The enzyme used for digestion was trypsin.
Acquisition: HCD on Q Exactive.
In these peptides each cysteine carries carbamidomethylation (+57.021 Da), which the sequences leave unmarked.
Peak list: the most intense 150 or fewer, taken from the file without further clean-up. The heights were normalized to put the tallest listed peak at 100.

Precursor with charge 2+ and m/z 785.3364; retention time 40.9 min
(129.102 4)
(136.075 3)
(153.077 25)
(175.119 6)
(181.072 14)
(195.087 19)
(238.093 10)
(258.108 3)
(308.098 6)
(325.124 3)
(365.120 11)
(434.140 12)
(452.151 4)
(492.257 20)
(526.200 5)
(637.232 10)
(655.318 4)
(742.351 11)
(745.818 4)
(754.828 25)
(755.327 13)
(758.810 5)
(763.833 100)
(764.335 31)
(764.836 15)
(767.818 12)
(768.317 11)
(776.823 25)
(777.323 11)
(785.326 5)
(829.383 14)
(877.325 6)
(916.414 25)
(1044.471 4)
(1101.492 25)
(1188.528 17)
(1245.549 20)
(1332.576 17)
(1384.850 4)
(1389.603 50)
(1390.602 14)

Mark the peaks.
Y immonium at 136.075, a1 at 153.077, y1 at 175.119, b1 at 181.072, b2 at 238.093, b3 at 325.124, y4 at 492.257, b6 at 526.200, b7-NH3 at 637.232, y5 at 655.318, y6 at 742.351, precursor-NH3++ at 776.823, precursor-NH3++ M+1 at 777.323, y7 at 829.383, y8 at 916.414, y9 at 1044.471, y10 at 1101.492, y11 at 1188.528, y12 at 1245.549, y13 at 1332.576, y14 at 1389.603, y14 M+1 at 1390.602

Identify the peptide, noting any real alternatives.
[Carbamyl]-HGSGSGQSSSYGPYR
Reliability: 90%

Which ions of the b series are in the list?
b1, b2, b3 and b6.

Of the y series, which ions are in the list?
y1, y4, y5, y6, y7, y8, y9, y10, y11, y12, y13 and y14.

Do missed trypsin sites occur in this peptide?
None present.

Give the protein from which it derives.
Hornerin (HRNR, Q86YZ3), residues 1014 to 1028.